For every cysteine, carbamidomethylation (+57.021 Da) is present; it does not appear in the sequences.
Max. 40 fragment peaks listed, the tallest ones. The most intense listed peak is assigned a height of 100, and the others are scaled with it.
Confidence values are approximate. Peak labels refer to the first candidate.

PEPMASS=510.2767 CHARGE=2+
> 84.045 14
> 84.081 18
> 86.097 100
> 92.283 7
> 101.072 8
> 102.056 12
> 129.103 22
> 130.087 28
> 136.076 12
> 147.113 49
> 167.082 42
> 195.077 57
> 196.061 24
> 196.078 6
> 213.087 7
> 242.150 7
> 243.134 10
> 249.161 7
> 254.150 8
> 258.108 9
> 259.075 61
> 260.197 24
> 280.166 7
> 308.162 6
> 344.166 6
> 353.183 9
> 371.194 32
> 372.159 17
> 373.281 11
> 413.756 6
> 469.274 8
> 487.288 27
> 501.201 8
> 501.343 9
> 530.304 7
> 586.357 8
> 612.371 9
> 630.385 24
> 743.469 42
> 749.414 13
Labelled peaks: 147.11 [y1], 260.20 [y2], 373.28 [y3], 501.34 [y4], 630.39 [y5], 743.47 [y6], 129.10 [y1-H2O], 130.09 [y1-NH3], 612.37 [y5-H2O], 213.09 [b2-CH4SO], 259.08 [b2-H2O], 372.16 [b3-H2O], 501.20 [b4-H2O], 102.06 [a1], 242.15 [QI internal], 243.13 [LE internal], 258.11 [EQ internal], 353.18 [LEQ-H2O internal], 371.19 [LEQ internal], 84.05 [imm(E-H2O)], 84.08 [imm(K-NH3)], 86.10 [imm(L/I)], 101.07 [imm(Q)]
Assignment: EM[Oxidation]LEQIIK
Chance of being right: 0.99
PTMs: oxidation on M2 | Chemical formula: C44H78N10O15S | Mass error: +1.9 ppm | Backbone bonds with an ion: 6 of 7 | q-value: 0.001 | Protein: NADP-dependent oxidoreductase domain-containing protein (FUG_LOCUS416613, A0A4U9FBU3) | Location: 170-177

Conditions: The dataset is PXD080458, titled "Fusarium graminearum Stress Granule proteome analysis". Organism of origin: Fusarium graminearum. Stress granule-enriched fraction separated by SDS-PAGE; bands excised and trypsin digested; EASY-nLC-1000 with PepMap C18, 90 min gradient; Q Exactive, positive mode, data-dependent top-10 HCD. Sample details: extract: stress granule-enriched fraction. Enzymatic digestion was performed using trypsin. What were the spectra measured on? Q Exactive.